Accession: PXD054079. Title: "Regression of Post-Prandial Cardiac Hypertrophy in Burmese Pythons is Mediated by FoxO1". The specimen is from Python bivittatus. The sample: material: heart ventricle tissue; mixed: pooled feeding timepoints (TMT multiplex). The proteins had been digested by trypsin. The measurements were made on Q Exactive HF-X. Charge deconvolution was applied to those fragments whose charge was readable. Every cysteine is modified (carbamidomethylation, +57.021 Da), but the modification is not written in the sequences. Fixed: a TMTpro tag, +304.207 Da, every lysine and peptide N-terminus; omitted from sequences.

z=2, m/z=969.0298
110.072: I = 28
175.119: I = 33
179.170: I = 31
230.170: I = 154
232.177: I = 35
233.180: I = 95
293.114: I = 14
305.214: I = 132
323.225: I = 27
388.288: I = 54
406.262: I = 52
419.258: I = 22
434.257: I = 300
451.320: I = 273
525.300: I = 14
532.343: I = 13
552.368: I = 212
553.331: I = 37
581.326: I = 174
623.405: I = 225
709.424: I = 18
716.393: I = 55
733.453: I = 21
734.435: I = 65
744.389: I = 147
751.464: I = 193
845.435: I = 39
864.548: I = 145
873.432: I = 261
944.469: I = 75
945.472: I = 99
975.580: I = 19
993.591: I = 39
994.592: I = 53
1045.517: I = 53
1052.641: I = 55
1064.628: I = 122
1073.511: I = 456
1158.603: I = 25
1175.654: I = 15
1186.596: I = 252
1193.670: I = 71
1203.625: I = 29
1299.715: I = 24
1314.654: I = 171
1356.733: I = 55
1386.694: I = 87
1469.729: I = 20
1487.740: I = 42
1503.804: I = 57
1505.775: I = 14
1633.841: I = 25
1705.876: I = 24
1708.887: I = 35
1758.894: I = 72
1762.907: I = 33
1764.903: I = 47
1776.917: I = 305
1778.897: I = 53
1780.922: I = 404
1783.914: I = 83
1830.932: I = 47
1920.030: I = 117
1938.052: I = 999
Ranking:
1) EFYEAEIQATK, probability 0.99
Chemical formula: C76[13C]14H139N15[15N]4O27
Monoisotopic mass: 1936.0439 Da
Backbone bonds with an ion: 10 of 10
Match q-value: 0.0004
Taxon: Python bivittatus
Measured neutral mass: 1936.045 Da
Annotated peaks: 293.114 int YE, 305.214 whole tag, 406.262 a1, 434.257 b1, 451.320 y1, 552.368 y2, 553.331 a2, 581.326 b2, 623.405 y3, 716.393 a3, 733.453 y4-H2O, 734.435 y4-NH3, 744.389 b3, 751.464 y4, 845.435 a4, 864.548 y5, 873.432 b4, 944.469 b5, 975.580 y6-H2O, 993.591 y6, 1045.517 a6, 1064.628 y7, 1073.511 b6, 1158.603 a7, 1175.654 y8-H2O, 1186.596 b7, 1193.670 y8, 1314.654 b8, 1356.733 y9, 1503.804 y10